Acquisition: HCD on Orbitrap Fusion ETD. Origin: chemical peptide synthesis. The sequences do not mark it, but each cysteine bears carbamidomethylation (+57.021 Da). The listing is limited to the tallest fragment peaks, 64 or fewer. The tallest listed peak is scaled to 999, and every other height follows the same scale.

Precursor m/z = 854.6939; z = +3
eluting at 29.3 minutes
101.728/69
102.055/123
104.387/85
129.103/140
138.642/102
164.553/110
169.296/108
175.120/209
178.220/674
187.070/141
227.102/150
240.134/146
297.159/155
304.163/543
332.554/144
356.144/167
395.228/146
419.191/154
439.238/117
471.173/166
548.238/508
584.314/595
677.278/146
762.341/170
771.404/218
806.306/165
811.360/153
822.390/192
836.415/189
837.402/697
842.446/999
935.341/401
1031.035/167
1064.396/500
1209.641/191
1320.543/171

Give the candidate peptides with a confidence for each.
KVIDEWAPEEDGEEEEEEDER
Match confidence: 99%

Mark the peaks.
175.120 [y1] | 304.163 [y2] | 419.191 [y3] | 548.238 [y4] | 677.278 [y5] | 806.306 [y6] | 1064.396 [y8] | 771.404 [b6] | 842.446 [b7] | 187.070 [internal GE] | 227.102 [internal PE] | 356.144 [internal PEE] | 471.173 [internal PEED] | 102.055 [imm. E]

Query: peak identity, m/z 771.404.
m/z 771.404, ion b6, the first 6 residues (KVIDEW), charge 1+.

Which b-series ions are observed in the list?
b6 and b7.

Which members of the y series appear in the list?
y1, y2, y3, y4, y5, y6 and y8.